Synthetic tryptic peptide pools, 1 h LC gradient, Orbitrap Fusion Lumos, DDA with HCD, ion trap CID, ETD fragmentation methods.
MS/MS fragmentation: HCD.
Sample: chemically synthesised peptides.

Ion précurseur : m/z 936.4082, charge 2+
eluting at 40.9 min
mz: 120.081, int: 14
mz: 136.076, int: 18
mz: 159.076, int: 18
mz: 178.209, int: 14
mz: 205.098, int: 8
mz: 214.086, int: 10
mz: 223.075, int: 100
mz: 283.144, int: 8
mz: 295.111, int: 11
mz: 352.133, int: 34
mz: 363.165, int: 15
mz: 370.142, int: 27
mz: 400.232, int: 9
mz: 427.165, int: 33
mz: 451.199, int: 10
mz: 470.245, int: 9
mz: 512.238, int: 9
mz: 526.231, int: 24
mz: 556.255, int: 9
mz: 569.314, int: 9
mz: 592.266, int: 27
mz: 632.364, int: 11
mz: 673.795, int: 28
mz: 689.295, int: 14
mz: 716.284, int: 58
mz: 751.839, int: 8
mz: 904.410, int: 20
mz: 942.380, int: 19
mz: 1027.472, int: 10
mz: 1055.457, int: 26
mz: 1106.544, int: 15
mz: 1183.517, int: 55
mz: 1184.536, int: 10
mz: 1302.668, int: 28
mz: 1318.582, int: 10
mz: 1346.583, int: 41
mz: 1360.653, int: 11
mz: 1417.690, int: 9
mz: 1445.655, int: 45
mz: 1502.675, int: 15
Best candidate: AFAEHC[+57.0215]PELQYVGFM[+15.9949]G (confidence 99%)
PTMs: carbamidomethylation on C6 and oxidation on M15
Formula: C84H118N20O25S2
Monoisotopic mass: 1870.8018 Da
Matched intensity: 83%
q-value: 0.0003
Observed mass: 1870.802 Da
Stretches of unproven order: A1-H5, P7-E8, M15-G16
Assigned peaks:
223.08,y(2)
716.28,b(6)
1183.52,b(10)
1445.66,b(12)
1346.58,b(11)
352.13,y(3)-H2O
427.17,y(4)
673.80,b(11)²⁺
370.14,y(3)
592.27,b(10)²⁺
1055.46,b(9)
526.23,y(5)
904.41,p-CH4SO²⁺
942.38,b(8)
136.08,immonium Y
159.08,y(2)-CH4SO
1502.68,b(13)
363.17,y(4)-CH4SO
120.08,immonium F
689.30,y(6)
295.11,internal-FM[+15.9949]
1184.54,b(10) isotope
451.20,internal-VGFM[+15.9949]
1027.47,a(9)
1318.58,a(11)
556.26,b(5)
205.10,internal-GF
751.84,b(13)²⁺